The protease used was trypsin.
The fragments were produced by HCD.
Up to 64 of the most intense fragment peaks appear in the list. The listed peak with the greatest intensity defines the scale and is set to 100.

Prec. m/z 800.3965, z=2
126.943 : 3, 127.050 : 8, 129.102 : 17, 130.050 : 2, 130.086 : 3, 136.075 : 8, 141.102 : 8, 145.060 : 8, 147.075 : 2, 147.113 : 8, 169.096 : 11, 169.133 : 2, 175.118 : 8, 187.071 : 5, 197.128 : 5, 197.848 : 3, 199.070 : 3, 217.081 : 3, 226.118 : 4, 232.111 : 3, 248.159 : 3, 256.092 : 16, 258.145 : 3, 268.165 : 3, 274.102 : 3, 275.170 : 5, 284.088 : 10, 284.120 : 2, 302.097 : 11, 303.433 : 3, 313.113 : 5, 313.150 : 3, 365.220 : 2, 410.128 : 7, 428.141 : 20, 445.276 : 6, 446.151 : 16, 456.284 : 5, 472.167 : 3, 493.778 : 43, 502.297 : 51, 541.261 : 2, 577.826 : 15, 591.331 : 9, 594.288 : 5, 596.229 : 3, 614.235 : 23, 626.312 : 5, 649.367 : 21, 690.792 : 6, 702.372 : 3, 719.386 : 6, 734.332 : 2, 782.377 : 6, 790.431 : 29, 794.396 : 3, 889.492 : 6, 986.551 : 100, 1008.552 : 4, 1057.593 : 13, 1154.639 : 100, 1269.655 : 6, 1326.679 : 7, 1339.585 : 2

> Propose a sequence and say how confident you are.
* GSEGDPAPVAQTELTK (prob. 0.99)

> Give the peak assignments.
{"b2-H2O": 127.050, "y1-H2O": 129.102, "y1-NH3": 130.086, "internal-PA-CO": 141.102, "b2": 145.060, "y1": 147.113, "internal-PA": 169.096, "internal-PV-CO": 169.133, "internal-EG": 187.071, "internal-PV": 197.128, "internal-SE-H2O": 199.070, "internal-SE": 217.081, "y2": 248.159, "b3-H2O": 256.092, "internal-APV": 268.165, "b3": 274.102, "internal-EGD-H2O": 284.088, "internal-DPA": 284.120, "internal-EGD": 302.097, "b4-H2O": 313.113, "b5-H2O": 428.141, "b5": 446.151, "y9²⁺": 493.778, "y11²⁺": 577.826, "y5": 591.331, "b7-H2O": 596.229, "b7": 614.235, "internal-PVAQTE": 626.312, "y6-NH3": 702.372, "y6": 719.386, "y7": 790.431, "y8": 889.492, "y9": 986.551, "y10": 1057.593, "y11": 1154.639, "y12": 1269.655, "y13": 1326.679}

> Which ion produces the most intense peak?
m/z 986.551 is y9: the last 9 residues (PVAQTELTK), charge 1+.

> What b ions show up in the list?
b2, b3, b5 and b7.

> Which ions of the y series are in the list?
y1, y2, y5, y6, y7, y8, y9, y10, y11, y12 and y13.

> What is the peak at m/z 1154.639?
It is y11 at m/z 1154.639: the last 11 residues (PAPVAQTELTK), charge 1+.